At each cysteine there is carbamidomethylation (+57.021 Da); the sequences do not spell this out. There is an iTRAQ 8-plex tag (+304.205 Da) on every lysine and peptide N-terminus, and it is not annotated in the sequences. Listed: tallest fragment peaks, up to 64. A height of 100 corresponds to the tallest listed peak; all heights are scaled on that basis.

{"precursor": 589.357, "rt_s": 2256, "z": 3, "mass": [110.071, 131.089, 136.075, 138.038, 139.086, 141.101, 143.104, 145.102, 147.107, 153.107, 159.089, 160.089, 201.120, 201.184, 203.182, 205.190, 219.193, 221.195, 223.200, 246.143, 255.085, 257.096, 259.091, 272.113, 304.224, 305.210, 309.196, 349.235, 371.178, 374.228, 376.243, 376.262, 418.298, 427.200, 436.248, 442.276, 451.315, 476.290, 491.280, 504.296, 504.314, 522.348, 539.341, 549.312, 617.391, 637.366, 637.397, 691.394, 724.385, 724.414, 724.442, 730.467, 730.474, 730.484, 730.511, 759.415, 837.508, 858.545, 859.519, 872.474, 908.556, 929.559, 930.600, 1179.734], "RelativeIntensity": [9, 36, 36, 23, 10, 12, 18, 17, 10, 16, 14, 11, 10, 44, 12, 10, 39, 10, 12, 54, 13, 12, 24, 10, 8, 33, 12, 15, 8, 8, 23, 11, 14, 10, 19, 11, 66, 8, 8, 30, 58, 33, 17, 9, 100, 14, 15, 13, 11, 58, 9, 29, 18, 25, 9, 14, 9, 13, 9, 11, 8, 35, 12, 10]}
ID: AQLLQALSDAK - secure
Formula: C64[13C]14H136N20[15N]2O23
Calculated mass: 1765.0559 Da
Cleavages seen: 9 of 10
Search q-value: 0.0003
From protein: 65-kDa microtubule-associated protein (Ahy_B07g088720, A0A444YF82)
Position in protein: 64-74
Measured neutral mass: 1765.049 Da
Interpreted peaks: 305.210 is whole tag; 376.243 is b1; 451.315 is y1; 504.314 is b2; 522.348 is y2; 617.391 is b3; 724.414 is y4; 730.474 is b4; 837.508 is y5; 858.545 is b5; 929.559 is b6

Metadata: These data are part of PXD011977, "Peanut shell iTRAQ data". Source organism: Arachis hypogaea. Recorded for this sample: run type: fraction series; material: shell; extract: high-pH reversed-phase peptide fraction; itraq channels: mixed treatment conditions. Proteolysis was carried out with trypsin. The experiment used TripleTOF 5600 as its mass spectrometer.